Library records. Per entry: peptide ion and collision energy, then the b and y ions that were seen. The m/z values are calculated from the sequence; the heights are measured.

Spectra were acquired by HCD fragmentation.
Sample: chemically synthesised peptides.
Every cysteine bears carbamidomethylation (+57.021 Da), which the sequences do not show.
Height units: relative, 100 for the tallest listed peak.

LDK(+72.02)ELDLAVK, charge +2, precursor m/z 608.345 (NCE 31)
	147.11 / 100 [y1]
	229.12 / 32 [b2]
	787.46 / 32 [y7]
	429.23 / 32 [b3]
	545.33 / 25 [y5]
	987.57 / 23 [y8]
	658.41 / 20 [y6]
	494.29 / 15 [y8^2]
	430.30 / 12 [y4]
	558.28 / 12 [b4]
	246.18 / 10 [y2]
	317.22 / 9 [y3]
	1102.60 / 7 [y9]
	551.80 / 5 [y9^2]
	450.24 / 5 [b7^2]
	786.39 / 4 [b6]
	970.51 / 3 [b8]
	671.36 / 3 [b5]
	393.70 / 2 [b6^2]

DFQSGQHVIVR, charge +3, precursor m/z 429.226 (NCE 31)
	448.26 / 100 [y8^2]
	486.34 / 58 [y4]
	387.27 / 54 [y3]
	623.40 / 44 [y5]
	175.12 / 43 [y1]
	312.20 / 39 [y5^2]
	404.74 / 29 [y7^2]
	274.19 / 22 [y2]
	512.29 / 20 [y9^2]
	263.10 / 17 [b2]
	808.48 / 13 [y7]
	895.51 / 9 [y8]
	751.46 / 7 [y6]
	391.16 / 5 [b3]
	376.23 / 4 [y6^2]
	478.19 / 2 [b4]
	585.82 / 1 [y10^2]
	899.40 / 1 [b8]
	535.21 / 1 [b5]
	663.27 / 1 [b6]
	137.60 / 1 [y2^2]
	1023.57 / 1 [y9]

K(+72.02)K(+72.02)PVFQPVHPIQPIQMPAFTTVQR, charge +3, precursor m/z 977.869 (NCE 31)
	1266.18 / 100 [y22^2]
	401.24 / 74 [b2]
	1302.72 / 41 [b10]
	919.50 / 40 [y8]
	1030.56 / 36 [y18^2]
	932.50 / 34 [y16^2]
	1168.12 / 33 [y20^2]
	1726.93 / 28 [y15]
	175.12 / 25 [y1]
	402.25 / 21 [y3]
	941.53 / 18 [b15^2]
	303.18 / 14 [y2]
	1388.74 / 13 [y12]
	1050.54 / 13 [y9]
	1516.79 / 12 [y13]
	1291.68 / 10 [y11]
	1863.99 / 9 [y16]
	694.87 / 9 [y12^2]
	485.27 / 6 [b7^2]
	1205.67 / 6 [b9]
	498.29 / 5 [b3]
	604.34 / 4 [y5]
	201.12 / 4 [b2^2]
	597.36 / 4 [b4]
	822.45 / 3 [y7]
	646.34 / 3 [y11^2]
	460.25 / 3 [y8^2]
	1963.06 / 2 [y17]

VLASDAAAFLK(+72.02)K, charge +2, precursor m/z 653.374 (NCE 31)
	213.16 / 100 [b2]
	1093.59 / 69 [y10]
	1022.55 / 29 [y9]
	347.23 / 27 [y2]
	749.46 / 22 [y6]
	460.31 / 19 [y3]
	607.38 / 17 [y4]
	935.52 / 17 [y8]
	678.42 / 16 [y5]
	284.20 / 14 [b3]
	820.49 / 12 [y7]
	147.11 / 11 [y1]
	1206.67 / 6 [y11]
	486.26 / 6 [b5]
	371.23 / 4 [b4]
	1159.64 / 2 [b11]
	557.29 / 1 [b6]
	410.75 / 1 [y7^2]
	628.33 / 1 [b7]
	699.37 / 1 [b8]
	846.44 / 1 [b9]

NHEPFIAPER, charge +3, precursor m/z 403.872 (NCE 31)
	175.12 / 100 [y1]
	401.21 / 87 [y3]
	472.25 / 70 [y4]
	201.11 / 53 [y3^2]
	381.15 / 52 [b3]
	625.27 / 40 [b5]
	252.11 / 33 [b2]
	478.20 / 16 [b4]
	585.34 / 15 [y5]
	304.16 / 11 [y2]
	738.36 / 10 [b6]
	313.14 / 6 [b5^2]
	236.63 / 5 [y4^2]
	415.23 / 2 [y7^2]
	809.39 / 1 [b7]
	518.25 / 1 [b9^2]
	191.08 / 1 [b3^2]